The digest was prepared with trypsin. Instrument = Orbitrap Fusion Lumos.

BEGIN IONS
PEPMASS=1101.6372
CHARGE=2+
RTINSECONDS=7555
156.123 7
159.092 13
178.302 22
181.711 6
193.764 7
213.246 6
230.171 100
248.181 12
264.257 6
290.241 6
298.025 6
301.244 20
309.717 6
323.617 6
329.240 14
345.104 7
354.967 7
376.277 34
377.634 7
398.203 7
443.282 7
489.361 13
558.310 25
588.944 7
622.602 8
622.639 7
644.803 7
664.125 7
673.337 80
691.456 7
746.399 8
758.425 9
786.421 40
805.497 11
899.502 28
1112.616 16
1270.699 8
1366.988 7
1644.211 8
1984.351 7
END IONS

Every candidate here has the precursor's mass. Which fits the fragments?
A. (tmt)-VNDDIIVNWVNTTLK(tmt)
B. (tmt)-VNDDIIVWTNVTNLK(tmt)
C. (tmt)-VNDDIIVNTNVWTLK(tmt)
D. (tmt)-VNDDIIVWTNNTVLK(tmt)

A, i.e. (tmt)-VNDDIIVNWVNTTLK(tmt). Matches (b and y ions) = 11 for A, 8 for B, 9 for C and 8 for D.

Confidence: 99%
What each peak is: imm W at 159.092 | intact tag at 230.171 | a1 at 301.244 | b1 at 329.240 | internal NDD at 345.104 | y1 at 376.277 | b2 at 443.282 | y2 at 489.361 | b3 at 558.310 | b4 at 673.337 | y4 at 691.456 | a5 at 758.425 | b5 at 786.421 | y5 at 805.497 | b6 at 899.502 | b8 at 1112.616